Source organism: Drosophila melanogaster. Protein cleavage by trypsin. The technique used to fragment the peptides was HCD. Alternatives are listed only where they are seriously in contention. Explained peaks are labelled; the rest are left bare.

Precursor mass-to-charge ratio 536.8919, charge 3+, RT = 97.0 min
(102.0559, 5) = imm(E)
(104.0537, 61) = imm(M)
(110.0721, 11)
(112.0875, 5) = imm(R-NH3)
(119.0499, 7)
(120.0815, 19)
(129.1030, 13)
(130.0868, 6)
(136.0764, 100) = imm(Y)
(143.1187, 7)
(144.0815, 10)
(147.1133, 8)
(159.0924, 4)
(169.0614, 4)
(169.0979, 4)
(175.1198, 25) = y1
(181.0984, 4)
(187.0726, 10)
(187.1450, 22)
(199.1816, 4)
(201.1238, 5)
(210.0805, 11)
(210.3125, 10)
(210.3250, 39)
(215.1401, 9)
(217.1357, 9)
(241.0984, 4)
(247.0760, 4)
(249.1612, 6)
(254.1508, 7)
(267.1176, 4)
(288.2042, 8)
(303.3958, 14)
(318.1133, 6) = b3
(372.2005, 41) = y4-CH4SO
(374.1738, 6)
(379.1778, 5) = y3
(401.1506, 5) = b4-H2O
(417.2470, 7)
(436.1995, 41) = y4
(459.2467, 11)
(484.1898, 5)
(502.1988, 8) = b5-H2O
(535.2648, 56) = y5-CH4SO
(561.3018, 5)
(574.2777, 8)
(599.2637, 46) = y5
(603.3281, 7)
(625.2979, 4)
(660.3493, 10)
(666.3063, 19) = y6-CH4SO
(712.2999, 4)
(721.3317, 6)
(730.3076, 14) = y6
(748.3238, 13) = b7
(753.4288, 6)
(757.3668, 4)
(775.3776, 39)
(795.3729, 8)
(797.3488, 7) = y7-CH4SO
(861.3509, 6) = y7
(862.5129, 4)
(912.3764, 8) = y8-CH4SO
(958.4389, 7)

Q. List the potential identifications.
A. MGETTIDMMYGGM[Oxidation]R (0.99)
Looks chimeric with: EGIDGWEIR (2+, m/z 537.77): 187.0726 = b2; 288.2042 = y2; 417.2470 = y3; 603.3281 = y4; 660.3493 = y5; 775.3776 = y6